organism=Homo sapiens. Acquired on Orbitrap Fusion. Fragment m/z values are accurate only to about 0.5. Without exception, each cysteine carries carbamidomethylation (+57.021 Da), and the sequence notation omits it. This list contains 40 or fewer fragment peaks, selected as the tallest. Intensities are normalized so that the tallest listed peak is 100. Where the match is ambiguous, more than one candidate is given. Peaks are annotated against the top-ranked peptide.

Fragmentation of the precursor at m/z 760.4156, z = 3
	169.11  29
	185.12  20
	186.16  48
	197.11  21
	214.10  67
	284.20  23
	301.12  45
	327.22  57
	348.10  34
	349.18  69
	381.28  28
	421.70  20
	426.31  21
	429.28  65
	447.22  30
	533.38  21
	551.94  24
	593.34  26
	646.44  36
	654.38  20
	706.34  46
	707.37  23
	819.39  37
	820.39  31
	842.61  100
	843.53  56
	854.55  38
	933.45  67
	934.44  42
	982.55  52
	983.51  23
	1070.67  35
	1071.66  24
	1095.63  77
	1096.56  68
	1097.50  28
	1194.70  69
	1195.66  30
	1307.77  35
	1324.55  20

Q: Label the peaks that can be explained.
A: 349.18 y(3), 533.38 y(5), 646.44 y(6), 842.61 y(8), 421.70 y(8)^2+, 1070.67 y(10), 301.12 b(2), 593.34 b(4), 706.34 b(5), 819.39 b(6), 933.45 b(7), 1324.55 b(10), 707.37 b(5) isotope, 843.53 y(8) isotope, 934.44 b(7) isotope, 1071.66 y(10) isotope

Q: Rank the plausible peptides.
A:
#1 YHYELLNYIDLPVLAIHGK(+8) (prob. 99%)

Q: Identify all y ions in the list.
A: y3, y5, y6, y8 and y10.